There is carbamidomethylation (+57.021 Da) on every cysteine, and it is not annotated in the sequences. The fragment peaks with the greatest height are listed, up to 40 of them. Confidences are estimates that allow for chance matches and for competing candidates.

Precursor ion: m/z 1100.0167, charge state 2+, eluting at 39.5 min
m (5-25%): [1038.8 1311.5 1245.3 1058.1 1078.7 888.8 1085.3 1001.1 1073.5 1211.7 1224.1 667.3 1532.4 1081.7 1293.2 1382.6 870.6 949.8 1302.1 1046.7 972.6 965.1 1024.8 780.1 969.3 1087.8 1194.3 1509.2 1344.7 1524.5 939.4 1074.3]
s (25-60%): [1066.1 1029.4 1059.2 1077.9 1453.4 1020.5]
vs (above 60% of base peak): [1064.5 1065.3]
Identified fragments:
y5: 667.3
y6: 780.1
b9-H2O: 870.6
y9-H2O: 1064.5
y9-H2O isotope: 1065.3
y11: 1311.5
y12: 1382.6
y13: 1453.4
y14: 1524.5
Rank 1: IGYLDLAAANDAACICLCSK, 90%
Mods: only the fixed ones
Chemical formula: C92H151N25O31S3
Theoretical neutral mass: 2198.0170 Da
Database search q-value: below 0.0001
Protein match: Carbon monoxide dehydrogenase (acsE, A0A0U3EME7)
Residues: 111-130
Observed mass: 2198.019 Da

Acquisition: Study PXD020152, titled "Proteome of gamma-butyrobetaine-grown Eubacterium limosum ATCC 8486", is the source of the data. Sample species: Eubacterium limosum. Proteolysis: trypsin. Recorded on Orbitrap Fusion. Expect fragment mass errors of up to 0.5 m/z.